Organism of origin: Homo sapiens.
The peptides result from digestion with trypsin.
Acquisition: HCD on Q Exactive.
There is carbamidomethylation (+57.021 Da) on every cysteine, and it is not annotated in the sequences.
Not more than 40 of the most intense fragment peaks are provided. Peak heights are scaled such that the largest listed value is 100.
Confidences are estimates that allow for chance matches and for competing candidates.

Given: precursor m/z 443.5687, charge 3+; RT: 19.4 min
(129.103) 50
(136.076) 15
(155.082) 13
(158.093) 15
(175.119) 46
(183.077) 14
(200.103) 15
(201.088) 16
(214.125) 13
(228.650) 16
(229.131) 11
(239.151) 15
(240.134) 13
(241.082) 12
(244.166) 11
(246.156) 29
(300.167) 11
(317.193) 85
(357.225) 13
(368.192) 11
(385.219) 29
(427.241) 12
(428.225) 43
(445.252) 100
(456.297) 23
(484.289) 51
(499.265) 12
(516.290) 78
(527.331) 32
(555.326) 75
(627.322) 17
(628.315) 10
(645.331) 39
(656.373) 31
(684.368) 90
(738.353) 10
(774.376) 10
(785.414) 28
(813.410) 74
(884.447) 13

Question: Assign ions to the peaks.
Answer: 445.252 y4; 684.368 b6; 317.193 y3; 516.290 y5; 555.326 b5; 813.410 b7; 484.289 b4; 175.119 y1; 428.225 y4-17; 645.331 y6; 527.331 a5; 656.373 a6; 246.156 y2; 385.219 b3; 785.414 a7; 456.297 a4; 627.322 y6-18; 201.088 int. AE; 158.093 y1-17; 200.103 int. AQ; 239.151 b2-17; 183.077 int. AE-18; 884.447 b8; 357.225 a3; 427.241 y4-18; 499.265 y5-17; 229.131 y2-17; 368.192 b3-17; 300.167 y3-17; 774.376 y7

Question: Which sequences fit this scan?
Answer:
1) VREVAEEAQAAR, 99%